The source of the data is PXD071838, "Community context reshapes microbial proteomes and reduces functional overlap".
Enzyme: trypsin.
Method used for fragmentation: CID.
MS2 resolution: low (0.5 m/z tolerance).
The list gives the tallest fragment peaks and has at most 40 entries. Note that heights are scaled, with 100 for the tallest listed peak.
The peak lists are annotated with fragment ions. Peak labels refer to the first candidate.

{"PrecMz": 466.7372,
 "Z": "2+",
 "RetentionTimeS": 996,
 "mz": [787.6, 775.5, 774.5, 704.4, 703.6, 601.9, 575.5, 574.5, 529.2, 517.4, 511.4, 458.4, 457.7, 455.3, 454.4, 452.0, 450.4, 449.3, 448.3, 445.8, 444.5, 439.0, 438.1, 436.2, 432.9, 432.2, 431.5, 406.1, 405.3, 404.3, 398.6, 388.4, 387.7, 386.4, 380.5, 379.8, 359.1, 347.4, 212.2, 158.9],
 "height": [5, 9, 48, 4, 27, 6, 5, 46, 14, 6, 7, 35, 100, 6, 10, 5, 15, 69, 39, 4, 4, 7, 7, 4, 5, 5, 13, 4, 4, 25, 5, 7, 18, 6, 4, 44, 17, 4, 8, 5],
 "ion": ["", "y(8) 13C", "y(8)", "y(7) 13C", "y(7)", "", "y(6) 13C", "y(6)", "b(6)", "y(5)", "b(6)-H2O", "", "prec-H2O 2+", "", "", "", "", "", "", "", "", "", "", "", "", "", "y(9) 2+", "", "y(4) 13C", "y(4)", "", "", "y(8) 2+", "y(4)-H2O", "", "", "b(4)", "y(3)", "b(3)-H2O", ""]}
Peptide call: ASAEGIGAEK
Assignment confidence: high, 99%
PTMs: none; Formula: C38H65N11O16; Monoisotopic mass: 931.4611 Da; Intensity explained: 55%; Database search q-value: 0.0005; Protein match: Carbamoyl-phosphate synthase large subunit (SAMN02745229_01268, A0A1M5X469); Protein positions: 1045-1054; Residues the ladder does not order: A8-K10